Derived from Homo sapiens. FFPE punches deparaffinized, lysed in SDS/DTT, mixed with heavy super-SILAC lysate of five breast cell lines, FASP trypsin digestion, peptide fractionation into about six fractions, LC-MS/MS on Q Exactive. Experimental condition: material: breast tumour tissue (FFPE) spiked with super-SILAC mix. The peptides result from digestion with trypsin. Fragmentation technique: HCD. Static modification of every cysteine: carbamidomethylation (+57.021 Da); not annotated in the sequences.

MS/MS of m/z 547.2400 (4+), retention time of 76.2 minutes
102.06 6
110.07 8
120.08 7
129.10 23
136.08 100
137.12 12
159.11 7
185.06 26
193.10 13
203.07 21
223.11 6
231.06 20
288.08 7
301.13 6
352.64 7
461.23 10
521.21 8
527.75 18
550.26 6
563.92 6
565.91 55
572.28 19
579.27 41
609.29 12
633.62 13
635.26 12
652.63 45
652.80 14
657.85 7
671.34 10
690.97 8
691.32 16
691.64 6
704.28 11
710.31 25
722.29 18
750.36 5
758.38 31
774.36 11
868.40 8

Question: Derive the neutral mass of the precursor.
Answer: A neutral mass of 2184.931 Da follows from (m/z − 1.00728) × 4.

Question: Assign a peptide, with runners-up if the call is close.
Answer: DDGYSTKDSYSSRDYPSSR (99%)

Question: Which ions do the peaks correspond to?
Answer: 136.08 imm Y | 203.07 a2 | 231.06 b2 | 288.08 b3 | 527.75 y9(2+) | 550.26 y14(3+) | 579.27 y15(3+) | 609.29 y10(2+) | 633.62 y16(3+) | 652.63 y17(3+) | 652.80 y11(2+) | 690.97 y18(3+) | 710.31 y12(2+) | 774.36 y13(2+) | 868.40 y15(2+)

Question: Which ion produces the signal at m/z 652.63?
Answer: m/z 652.63 is identified as y17(3+), representing the last 17 residues (GYSTKDSYSSRDYPSSR), charge 3+.

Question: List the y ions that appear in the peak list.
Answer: y9, y10, y11, y12, y13, y14, y15, y16, y17 and y18.

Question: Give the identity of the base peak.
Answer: At m/z 136.08: imm Y, corresponding to the immonium ion of tyrosine.